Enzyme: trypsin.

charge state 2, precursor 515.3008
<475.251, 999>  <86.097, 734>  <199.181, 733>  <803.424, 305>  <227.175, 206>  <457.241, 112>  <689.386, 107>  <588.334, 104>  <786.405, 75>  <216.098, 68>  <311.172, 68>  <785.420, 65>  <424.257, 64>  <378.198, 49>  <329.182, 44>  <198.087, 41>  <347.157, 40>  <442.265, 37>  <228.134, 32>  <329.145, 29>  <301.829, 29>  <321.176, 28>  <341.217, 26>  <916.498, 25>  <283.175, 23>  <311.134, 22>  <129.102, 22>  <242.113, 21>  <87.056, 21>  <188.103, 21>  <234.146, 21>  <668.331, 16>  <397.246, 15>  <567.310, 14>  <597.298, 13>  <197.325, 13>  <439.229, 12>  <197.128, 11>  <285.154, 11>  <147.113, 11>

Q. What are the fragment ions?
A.
- y1, 147.113
- y2, 234.146
- y3, 321.176
- y4, 378.198
- y5, 475.251
- y6, 588.334
- y7, 689.386
- y8, 803.424
- b2, 227.175
- b3, 341.217
- b4, 442.265
- y1-H2O, 129.102
- y5-H2O, 457.241
- y8-H2O, 785.420
- y8-NH3, 786.405
- b4-H2O, 424.257
- a2, 199.181
- int(NT-CO), 188.103
- int(NT-H2O), 198.087
- int(NT), 216.098
- int(LN), 228.134
- int(PGS), 242.113
- int(LNT-H2O), 311.172
- int(PGSS), 329.145
- int(LNT), 329.182
- immonium L/I, 86.097
- immonium N, 87.056

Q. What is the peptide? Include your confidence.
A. LLNTIPGSSK (confidence 99%)

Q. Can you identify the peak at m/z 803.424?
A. m/z 803.424 is identified as y8, representing the last 8 residues (NTIPGSSK), charge 1+.

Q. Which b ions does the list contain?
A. b2, b3 and b4.

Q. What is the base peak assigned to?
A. What appears at m/z 475.251 is y5, namely the last 5 residues (PGSSK), charge 1+.